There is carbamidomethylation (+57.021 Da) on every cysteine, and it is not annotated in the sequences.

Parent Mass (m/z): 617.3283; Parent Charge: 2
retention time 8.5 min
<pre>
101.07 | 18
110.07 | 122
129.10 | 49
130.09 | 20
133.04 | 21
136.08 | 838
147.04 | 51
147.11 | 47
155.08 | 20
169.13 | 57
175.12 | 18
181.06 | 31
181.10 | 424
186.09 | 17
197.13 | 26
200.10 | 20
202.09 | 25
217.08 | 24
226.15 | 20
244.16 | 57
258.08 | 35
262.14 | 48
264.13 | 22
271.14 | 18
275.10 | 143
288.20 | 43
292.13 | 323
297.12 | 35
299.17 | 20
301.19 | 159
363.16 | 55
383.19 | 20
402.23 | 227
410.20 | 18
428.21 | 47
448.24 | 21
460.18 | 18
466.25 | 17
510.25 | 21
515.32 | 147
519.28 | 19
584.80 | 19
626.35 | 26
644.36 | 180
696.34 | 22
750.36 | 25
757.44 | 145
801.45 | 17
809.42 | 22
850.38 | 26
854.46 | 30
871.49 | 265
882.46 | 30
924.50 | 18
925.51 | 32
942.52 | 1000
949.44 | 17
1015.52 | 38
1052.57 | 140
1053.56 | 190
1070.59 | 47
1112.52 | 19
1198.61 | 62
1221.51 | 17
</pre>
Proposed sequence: YQANLEITGPK, 0.99
PTMs: none; Monoisotopic mass: 1232.6401 Da; Matched intensity: 75%; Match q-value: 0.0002
Peak identities:
- immonium Q, 101.07
- y_1-H2O, 129.10
- y_1-NH3, 130.09
- immonium Y, 136.08
- y_1, 147.11
- GP internal, 155.08
- AN internal, 186.09
- QA internal, 200.10
- y_2-H2O, 226.15
- y_2, 244.16
- a_2, 264.13
- b_2-NH3, 275.10
- b_2, 292.13
- ANL internal, 299.17
- y_3, 301.19
- b_3, 363.16
- y_4, 402.23
- ANLE internal, 428.21
- b_4-NH3, 460.18
- y_5, 515.32
- y_6-H2O, 626.35
- y_6, 644.36
- y_7, 757.44
- y_8-NH3, 854.46
- y_8, 871.49
- y_9-NH3, 925.51
- y_9, 942.52
- y_10-H2O, 1052.57
- y_10-NH3, 1053.56
- y_10, 1070.59

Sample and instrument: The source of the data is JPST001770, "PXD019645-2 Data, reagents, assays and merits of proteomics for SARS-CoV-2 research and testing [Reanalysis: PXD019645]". The proteins were cleaved with trypsin. Spectra were acquired on Orbitrap Fusion Lumos.